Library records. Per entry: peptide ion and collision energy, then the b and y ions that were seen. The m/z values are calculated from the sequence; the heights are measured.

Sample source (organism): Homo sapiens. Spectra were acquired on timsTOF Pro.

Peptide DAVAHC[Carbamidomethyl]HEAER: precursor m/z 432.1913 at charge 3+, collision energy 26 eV
286.140	156	b3
304.162	187	y2
321.154	187	y5++
375.199	353	y3
401.169	269	y6++
460.688	306	b8++
469.698	764	y7++
494.236	228	b5
496.206	255	b9++
504.241	197	y4
505.217	619	y8++
554.751	207	y9++
590.270	472	y10++
641.300	360	y5
801.331	999	y6
938.390	248	y7
1009.427	41	y8

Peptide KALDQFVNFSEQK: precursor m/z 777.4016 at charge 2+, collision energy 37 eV
275.171	293	y2
313.223	545	b3
404.214	559	y3
428.250	915	b4
491.246	398	y4
556.309	615	b5
638.314	999	y5
703.377	580	b6
752.357	384	y6
802.446	573	b7
851.426	342	y7
916.489	91	b8
998.494	77	y8
1063.557	182	b9
1126.553	363	y9
1150.589	307	b10
1241.580	224	y10
1279.632	342	b11
1354.664	314	y11
1425.701	300	y12

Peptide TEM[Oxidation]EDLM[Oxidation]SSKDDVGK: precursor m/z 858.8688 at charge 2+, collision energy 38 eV
204.134	726	y2
303.203	584	y3
378.133	104	b3
418.230	877	y4
507.176	999	b4
533.257	726	y5
622.203	537	b5
661.352	424	y6
735.287	462	b6
748.384	396	y7
835.416	443	y8
882.322	415	b7
969.354	94	b8
982.451	452	y9
1095.535	481	y10
1184.481	217	b10
1210.562	141	y11
1299.508	207	b11
1414.535	415	b12
1513.603	104	b13

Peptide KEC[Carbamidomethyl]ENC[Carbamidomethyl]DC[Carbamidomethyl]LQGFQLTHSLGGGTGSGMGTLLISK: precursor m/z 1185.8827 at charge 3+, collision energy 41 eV
418.175	737	b3
460.313	837	y4
573.397	999	y5
661.261	674	b5
731.466	712	y7
862.507	549	y8
936.319	575	b7
1010.919	587	b16++
1110.078	599	y23++
1110.977	787	b18++
1167.999	562	b20++
1247.033	350	b22++
1275.544	662	b23++
1337.492	362	b10

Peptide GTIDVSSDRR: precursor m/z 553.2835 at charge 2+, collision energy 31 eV
331.220	711	y2
387.187	999	b4
446.247	547	y3
486.256	749	b5
533.279	759	y4
573.288	211	b6
620.311	701	y5
660.320	451	b7
719.379	577	y6
775.347	547	b8
834.406	115	y7
931.448	259	b9
947.490	451	y8

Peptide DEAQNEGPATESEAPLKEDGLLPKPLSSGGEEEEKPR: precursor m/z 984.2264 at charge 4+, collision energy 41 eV
245.077	706	b2
316.114	999	b3
444.173	655	b4
529.309	319	y4
558.215	577	b5
687.258	947	b6
707.844	517	y13++
744.279	586	b7
820.418	388	y15++
876.960	491	y16++
912.369	224	b9
962.013	319	y18++
1084.047	482	y20++
1117.512	474	y10
1148.035	603	b22++
1204.544	525	y11
1253.163	775	y23++
1288.682	818	y24++
1414.681	190	y13

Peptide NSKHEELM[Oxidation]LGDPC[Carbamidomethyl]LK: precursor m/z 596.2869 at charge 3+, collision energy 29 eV
419.706	510	b7++
420.228	204	y3
493.224	401	b8++
517.280	379	y4
596.279	620	b5
596.291	539	y10++
632.307	190	y5
635.790	372	b11++
689.329	292	y6
725.321	372	b6
802.413	999	y7
838.405	73	b7